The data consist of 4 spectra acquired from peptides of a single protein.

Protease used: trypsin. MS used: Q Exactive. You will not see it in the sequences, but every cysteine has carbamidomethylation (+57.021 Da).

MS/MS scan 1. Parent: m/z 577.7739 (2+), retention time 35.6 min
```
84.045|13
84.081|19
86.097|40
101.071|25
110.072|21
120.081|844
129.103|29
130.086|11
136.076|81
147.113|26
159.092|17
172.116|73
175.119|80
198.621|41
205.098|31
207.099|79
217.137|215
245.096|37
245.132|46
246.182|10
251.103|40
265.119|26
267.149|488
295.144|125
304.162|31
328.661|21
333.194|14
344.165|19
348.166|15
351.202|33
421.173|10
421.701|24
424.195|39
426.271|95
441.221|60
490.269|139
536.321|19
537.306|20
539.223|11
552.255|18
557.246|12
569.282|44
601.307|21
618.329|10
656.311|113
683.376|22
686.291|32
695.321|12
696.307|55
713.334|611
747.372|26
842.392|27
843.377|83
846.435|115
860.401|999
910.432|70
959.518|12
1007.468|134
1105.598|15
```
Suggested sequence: FFFGSQHER
Conf.: confident
What each peak is:
175.119 y1
304.162 y2
441.221 y3
569.282 y4
656.311 y5
328.661 y5(2+)
713.334 y6
860.401 y7
1007.468 y8
295.144 b2
552.255 y4-NH3
695.321 y6-H2O
348.166 y6-H2O(2+)
842.392 y7-H2O
843.377 y7-NH3
421.701 y7-H2O(2+)
267.149 a2
205.098 int. FG
84.045 imm E-H2O
101.071 imm Q
110.072 imm H
120.081 imm F
Probable second peptide in the scan: MLYEQPM(ox)VK [z=2] - y1 147.113, b2 245.132, y2 246.182, y4 490.269, y5 618.329, y6 747.372, y7 910.432

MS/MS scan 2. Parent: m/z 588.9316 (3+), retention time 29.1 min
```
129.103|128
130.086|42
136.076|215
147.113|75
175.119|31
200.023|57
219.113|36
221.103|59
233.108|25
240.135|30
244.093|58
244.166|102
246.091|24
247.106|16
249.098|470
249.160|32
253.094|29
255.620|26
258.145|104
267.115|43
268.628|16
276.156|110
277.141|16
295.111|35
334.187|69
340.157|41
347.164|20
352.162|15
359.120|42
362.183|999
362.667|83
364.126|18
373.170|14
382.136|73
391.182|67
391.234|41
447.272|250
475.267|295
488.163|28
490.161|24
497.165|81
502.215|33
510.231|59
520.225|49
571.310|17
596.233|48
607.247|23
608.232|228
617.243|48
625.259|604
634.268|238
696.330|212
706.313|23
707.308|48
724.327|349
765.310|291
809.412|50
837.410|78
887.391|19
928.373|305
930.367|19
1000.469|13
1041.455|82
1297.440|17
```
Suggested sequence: KDEHDVIYMNEDEK
Conf.: confident
What each peak is:
147.113 y1
276.156 y2
391.182 y3
520.225 y4
634.268 y5
765.310 y6
928.373 y7
1041.455 y8
373.170 b3
510.231 b4
255.620 b4(2+)
625.259 b5
724.327 b6
362.667 b6(2+)
837.410 b7
1000.469 b8
129.103 y1-H2O
130.086 y1-NH3
258.145 y2-H2O
502.215 y4-H2O
617.243 y5-NH3
247.106 b4-NH3(2+)
607.247 b5-H2O
608.232 b5-NH3
706.313 b6-H2O
696.330 a6
809.412 a7
244.093 int. NE
246.091 int. MN
253.094 int. HD
267.115 int. YM-CO
295.111 int. YM
352.162 int. HDV
359.120 int. NED
364.126 int. DEH-H2O
382.136 int. DEH
488.163 int. NEDE
490.161 int. MNED
497.165 int. DEHD
136.076 imm Y

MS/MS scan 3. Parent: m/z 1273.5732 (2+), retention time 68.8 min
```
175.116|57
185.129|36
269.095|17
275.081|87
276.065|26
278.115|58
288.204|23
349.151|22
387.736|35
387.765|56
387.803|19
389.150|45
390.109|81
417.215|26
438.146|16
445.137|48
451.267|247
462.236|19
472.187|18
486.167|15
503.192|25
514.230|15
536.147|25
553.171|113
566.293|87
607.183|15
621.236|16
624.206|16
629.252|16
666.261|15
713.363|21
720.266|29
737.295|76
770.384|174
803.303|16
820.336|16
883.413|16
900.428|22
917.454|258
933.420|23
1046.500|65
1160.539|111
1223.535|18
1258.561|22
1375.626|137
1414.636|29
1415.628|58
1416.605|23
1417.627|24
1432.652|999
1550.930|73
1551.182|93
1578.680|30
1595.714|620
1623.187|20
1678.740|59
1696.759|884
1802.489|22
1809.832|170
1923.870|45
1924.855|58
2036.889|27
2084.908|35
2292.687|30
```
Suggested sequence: IAYNCDITYGTNNEFGFDYLR
Conf.: confident
What each peak is:
175.116 y1
288.204 y2
451.267 y3
566.293 y4
713.363 y5
770.384 y6
917.454 y7
1046.500 y8
1160.539 y9
1375.626 y11
1432.652 y12
1595.714 y13
1696.759 y14
1809.832 y15
1924.855 y16
2084.908 y17
185.129 b2
462.236 b4
737.295 b6
900.428 y7-NH3
1414.636 y12-H2O
1415.628 y12-NH3
1578.680 y13-NH3
1678.740 y14-H2O
720.266 b6-NH3
933.420 b8-H2O
275.081 int. NC
276.065 int. CD
278.115 int. YN
349.151 int. AYN
389.150 int. CDI
390.109 int. NCD
438.146 int. YNC
503.192 int. NCDI
553.171 int. YNCD

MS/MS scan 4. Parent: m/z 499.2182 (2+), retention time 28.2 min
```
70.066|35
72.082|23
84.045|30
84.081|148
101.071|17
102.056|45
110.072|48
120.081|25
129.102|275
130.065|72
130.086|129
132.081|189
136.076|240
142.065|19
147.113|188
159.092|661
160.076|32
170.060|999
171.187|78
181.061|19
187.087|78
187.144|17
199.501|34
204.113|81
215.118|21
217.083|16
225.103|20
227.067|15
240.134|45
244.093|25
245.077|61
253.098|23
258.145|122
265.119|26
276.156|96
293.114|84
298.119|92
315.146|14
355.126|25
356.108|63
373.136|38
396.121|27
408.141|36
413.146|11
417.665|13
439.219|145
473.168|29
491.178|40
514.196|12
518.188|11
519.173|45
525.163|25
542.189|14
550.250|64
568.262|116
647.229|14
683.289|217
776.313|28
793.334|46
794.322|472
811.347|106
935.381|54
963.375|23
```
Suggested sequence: WQDEYEK
Conf.: confident
What each peak is:
147.113 y1
276.156 y2
439.219 y3
568.262 y4
683.289 y5
811.347 y6
315.146 b2
129.102 y1-H2O
130.086 y1-NH3
258.145 y2-H2O
550.250 y4-H2O
793.334 y6-H2O
794.322 y6-NH3
298.119 b2-NH3
413.146 b3-NH3
542.189 b4-NH3
217.083 int. DE-CO
227.067 int. DE-H2O
244.093 int. QD
245.077 int. DE
265.119 int. EY-CO
293.114 int. EY
355.126 int. QDE-H2O
373.136 int. QDE
408.141 int. DEY
84.045 imm E-H2O
84.081 imm K-NH3
101.071 imm Q
102.056 imm E
136.076 imm Y
159.092 imm W

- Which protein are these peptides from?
  Protein translocase subunit SecA (secA, A0AAE6M922, Treponema phagedenis).

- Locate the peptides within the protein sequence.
  FFFGSQHER (9-17), IAYNCDITYGTNNEFGFDYLR (169-189), KDEHDVIYMNEDEK (428-441), WQDEYEK (554-560).

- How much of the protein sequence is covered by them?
  Residues covered: 51; residues in the protein: 916; coverage: 6%.